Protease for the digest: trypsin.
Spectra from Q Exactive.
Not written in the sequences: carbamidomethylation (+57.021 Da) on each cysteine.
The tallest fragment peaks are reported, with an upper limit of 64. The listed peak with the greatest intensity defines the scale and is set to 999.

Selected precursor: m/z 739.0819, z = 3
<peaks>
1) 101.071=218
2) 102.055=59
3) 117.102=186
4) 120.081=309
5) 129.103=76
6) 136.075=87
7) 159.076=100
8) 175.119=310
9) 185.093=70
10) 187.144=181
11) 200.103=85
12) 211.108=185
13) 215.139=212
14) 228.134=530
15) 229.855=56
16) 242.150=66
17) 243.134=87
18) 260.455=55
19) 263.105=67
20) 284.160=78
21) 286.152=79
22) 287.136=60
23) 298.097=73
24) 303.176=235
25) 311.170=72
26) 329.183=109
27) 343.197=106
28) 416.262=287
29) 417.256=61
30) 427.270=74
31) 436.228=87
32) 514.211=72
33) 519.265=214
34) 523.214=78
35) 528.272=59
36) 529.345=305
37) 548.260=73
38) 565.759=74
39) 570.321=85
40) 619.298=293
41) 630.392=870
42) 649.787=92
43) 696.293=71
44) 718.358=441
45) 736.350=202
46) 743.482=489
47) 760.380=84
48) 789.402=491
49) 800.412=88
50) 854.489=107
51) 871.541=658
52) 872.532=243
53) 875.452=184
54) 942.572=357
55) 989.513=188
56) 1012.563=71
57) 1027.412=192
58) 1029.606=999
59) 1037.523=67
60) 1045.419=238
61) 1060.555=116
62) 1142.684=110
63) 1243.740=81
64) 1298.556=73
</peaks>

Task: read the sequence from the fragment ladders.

Precursor neutral mass is 2214.224 Da (m/z 739.0819, charge state 3+).

Stepping through the y ions from the C-terminus, beginning from water plus a proton (19.018):
y1 175.119: +156.101 = R
y2 303.176: +128.057 = Q
y3 416.262: +113.086 = L/I
y4 529.345: +113.083 = L/I
y5 630.392: +101.047 = T
y6 743.482: +113.090 = L/I
y7 871.541: +128.059 = Q
y8 942.572: +71.031 = A
y9 1029.606: +87.034 = S
y10 1142.684: +113.078 = L/I
y11 1243.740: +101.056 = T
Remaining mass between the last y ion and MH+: 971.49 = a stretch of undetermined residues

b ions read from the N-terminal end; the starting point is a proton (1.007):
b2 228.134: +227.127 = possibly A + R, or L/I + N, or Q + V (order not shown)
b3 329.183: +101.049 = T
b5 570.321: +241.138 = possibly L/I + Q (order not shown)
b7 800.412: +230.091 = possibly E + T, or M + V (order not shown)

b 800.412 plus y 1243.740 differs from the neutral mass plus two protons by 172.09 = possibly A + T (order not shown)

Putting the steps together: [227.127]T[241.138][230.091][172.09]TLSAQLTLLQR. This is not a full sequence. L stands for leucine or isoleucine, which have the same mass.

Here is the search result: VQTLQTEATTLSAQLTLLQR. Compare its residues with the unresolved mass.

- VQ: calculated 227.127, observed 227.127
- LQ: calculated 241.143, observed 241.138
- TE: calculated 230.090, observed 230.091
- AT: calculated 172.085, observed 172.09
Peptide mass: 2214.222 Da (calculated).

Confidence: almost certain, 99%
Explained peaks:
* 175.119 = y1
* 303.176 = y2
* 416.262 = y3
* 529.345 = y4
* 630.392 = y5
* 743.482 = y6
* 871.541 = y7
* 942.572 = y8
* 1029.606 = y9
* 1142.684 = y10
* 1243.740 = y11
* 228.134 = b2
* 329.183 = b3
* 570.321 = b5
* 800.412 = b7
* 286.152 = y2-NH3
* 427.270 = y7-H2O²⁺
* 1012.563 = y9-NH3
* 211.108 = b2-NH3
* 311.170 = b3-H2O
* 159.076 = int(SA)
* 187.144 = int(TL-CO)
* 200.103 = int(AQ)
* 215.139 = int(TL)
* 242.150 = int(LQ)
* 287.136 = int(SAQ)
* 343.197 = int(QTL)
* 101.071 = imm Q
* 102.055 = imm E
Likely also present: CHPLGMFDSIASLAVAQNMR, 3+, precursor 740.02. Ions: b2 298.097, y4 548.260, y5 619.298, b6 696.293, y7 789.402, y9 989.513, b9 1045.419, y10 1060.555